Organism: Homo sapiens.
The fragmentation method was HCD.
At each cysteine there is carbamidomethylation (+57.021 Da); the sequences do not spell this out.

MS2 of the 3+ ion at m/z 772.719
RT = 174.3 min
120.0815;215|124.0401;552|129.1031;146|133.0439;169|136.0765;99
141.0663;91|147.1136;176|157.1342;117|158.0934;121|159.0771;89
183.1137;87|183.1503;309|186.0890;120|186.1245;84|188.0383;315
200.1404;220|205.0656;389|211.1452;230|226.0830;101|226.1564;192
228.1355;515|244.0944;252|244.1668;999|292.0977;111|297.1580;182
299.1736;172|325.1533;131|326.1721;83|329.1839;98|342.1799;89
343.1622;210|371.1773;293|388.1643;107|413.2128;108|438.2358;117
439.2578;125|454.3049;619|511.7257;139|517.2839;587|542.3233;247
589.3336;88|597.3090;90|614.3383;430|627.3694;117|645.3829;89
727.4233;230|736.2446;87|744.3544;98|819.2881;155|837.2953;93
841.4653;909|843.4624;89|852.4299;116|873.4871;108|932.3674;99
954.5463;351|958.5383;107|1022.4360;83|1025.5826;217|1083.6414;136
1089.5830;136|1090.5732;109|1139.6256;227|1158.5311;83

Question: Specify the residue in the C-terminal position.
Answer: K = lysine.

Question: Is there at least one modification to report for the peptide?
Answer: Yes. Modification entry: oxidation on M2.

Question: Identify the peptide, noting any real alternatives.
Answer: GM[+15.9949]SEEDATLNLNAINLCPLPK
Confidence: confident
Close rivals: none

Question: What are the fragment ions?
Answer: 147.1136 (y1), 244.1668 (y2), 454.3049 (y4), 614.3383 (y5), 727.4233 (y6), 841.4653 (y7), 954.5463 (y8), 1025.5826 (y9), 1139.6256 (y10), 205.0656 (b2), 292.0977 (b3), 736.2446 (b7), 837.2953 (b8), 129.1031 (y1-18), 226.1564 (y2-18), 597.3090 (y5-17), 141.0663 (b2-64), 819.2881 (b8-18), 932.3674 (b9-18), 299.1736 (LNA internal), 329.1839 (TLN internal), 342.1799 (NLN internal), 371.1773 (LCP internal), 388.1643 (NLC internal), 133.0439 (imm. C(cam))